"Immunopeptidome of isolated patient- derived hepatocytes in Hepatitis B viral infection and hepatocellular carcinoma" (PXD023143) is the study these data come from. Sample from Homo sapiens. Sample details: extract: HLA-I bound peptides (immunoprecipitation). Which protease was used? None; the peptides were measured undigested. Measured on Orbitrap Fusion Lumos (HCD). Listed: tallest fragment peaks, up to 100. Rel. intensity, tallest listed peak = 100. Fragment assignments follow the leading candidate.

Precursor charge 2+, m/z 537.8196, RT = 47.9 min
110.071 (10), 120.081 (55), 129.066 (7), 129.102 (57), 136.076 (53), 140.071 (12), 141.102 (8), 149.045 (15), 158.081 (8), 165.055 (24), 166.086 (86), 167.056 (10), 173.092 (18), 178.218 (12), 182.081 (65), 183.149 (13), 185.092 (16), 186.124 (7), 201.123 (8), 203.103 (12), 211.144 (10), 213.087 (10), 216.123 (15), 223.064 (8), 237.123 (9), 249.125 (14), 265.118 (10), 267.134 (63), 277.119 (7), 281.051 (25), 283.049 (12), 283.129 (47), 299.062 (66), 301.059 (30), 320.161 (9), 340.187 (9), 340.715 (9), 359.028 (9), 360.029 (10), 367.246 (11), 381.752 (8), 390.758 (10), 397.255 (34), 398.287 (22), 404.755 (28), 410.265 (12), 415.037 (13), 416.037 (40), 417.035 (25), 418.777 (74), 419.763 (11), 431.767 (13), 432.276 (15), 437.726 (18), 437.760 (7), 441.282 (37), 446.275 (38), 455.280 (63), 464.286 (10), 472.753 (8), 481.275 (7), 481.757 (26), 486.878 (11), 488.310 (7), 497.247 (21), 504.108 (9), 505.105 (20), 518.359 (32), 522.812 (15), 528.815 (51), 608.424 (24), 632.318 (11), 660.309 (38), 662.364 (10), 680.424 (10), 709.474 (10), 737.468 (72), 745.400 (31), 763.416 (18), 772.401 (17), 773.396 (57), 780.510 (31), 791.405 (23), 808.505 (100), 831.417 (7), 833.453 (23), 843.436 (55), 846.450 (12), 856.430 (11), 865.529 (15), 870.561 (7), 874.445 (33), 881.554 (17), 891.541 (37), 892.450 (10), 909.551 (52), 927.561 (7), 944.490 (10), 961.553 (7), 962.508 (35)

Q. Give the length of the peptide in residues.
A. A total of 9 residues.

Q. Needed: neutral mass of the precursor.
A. The expression (m/z − 1.00728) × 2 evaluates to 1073.625 Da.

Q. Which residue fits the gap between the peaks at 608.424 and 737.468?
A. A gap of 129.044 fits glutamate (E), residue mass 129.043.

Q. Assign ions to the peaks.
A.
mz,ion
166.086,y1+ +F
267.134,y2+ +T
833.453,y7+
961.553,y8+ +K
481.275,y8++
398.287,b3+ +LKR
608.424,b5+ +PL
737.468,b6+ +E
808.505,b7+ +A
404.755,b7++
909.551,b8+ +T
455.280,b8++
249.125,y2-H2O+
320.161,y3-H2O+
891.541,b8-H2O+
446.275,b8-H2O++
709.474,a6+
780.510,a7+
881.554,a8+
528.815,p-H2O++
340.187,PLE internal
367.246,RPL internal
120.081,imm. F

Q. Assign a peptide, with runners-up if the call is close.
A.
1) LKRPLEATF - secure
Probable co-eluting peptide: ETAGRYITY (2+, m/z 537.27): y1+ 182.081, y2+ 283.129, y6+ 772.401, b7+ 791.405, y7+ 843.436, b8+ 892.450, y8+ 944.490